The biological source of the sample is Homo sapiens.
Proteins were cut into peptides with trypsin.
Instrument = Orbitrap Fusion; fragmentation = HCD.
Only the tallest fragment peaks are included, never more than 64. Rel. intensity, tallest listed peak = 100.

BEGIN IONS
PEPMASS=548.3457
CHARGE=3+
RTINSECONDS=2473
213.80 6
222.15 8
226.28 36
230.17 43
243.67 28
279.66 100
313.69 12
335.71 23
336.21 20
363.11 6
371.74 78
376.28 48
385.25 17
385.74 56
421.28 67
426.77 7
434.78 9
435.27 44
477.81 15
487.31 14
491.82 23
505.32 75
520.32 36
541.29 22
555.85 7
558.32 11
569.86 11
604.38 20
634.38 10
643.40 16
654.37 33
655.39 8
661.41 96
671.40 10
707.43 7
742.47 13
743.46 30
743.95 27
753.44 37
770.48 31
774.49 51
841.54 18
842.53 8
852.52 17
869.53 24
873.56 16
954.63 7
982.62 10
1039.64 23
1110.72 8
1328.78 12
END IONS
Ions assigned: 376.28: y1; 505.32: y2; 604.38: y3; 661.41: y4; 774.49: y5; 873.56: y6; 222.15: b2(2+); 558.32: b3; 279.66: b3(2+); 671.40: b4; 336.21: b4(2+); 770.48: b5; 385.74: b5(2+); 869.53: b6; 435.27: b6(2+); 982.62: b7; 491.82: b7(2+); 1039.64: b8; 520.32: b8(2+); 569.86: b9(2+); 634.38: b10(2+); 487.31: y2-H2O; 643.40: y4-H2O; 477.81: y7-H2O(2+); 541.29: b3-NH3; 654.37: b4-NH3; 753.44: b5-NH3; 852.52: b6-NH3; 742.47: a5; 841.54: a6; 954.63: a7; 230.17: cleaved tag
Leading candidate: (tmt)-GRDIVVLGVEK(tmt)
Confidence: very strong
Modifications: a TMT 6/10/11-plex tag on the N-terminus and a TMT 6/10/11-plex tag on K11 | Chemical formula: C68[13C]8H133N17[15N]2O20 | Monoisotopic mass: 1642.0183 Da | Share of listed intensity explained: 71% | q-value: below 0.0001 | Protein match: Proteasome subunit alpha type-7 (PSMA7, O14818) | Residues: 37-47 | Organism: Homo sapiens | Precursor neutral mass: 1642.015 Da | Order not fixed by the main ion series: G1-R2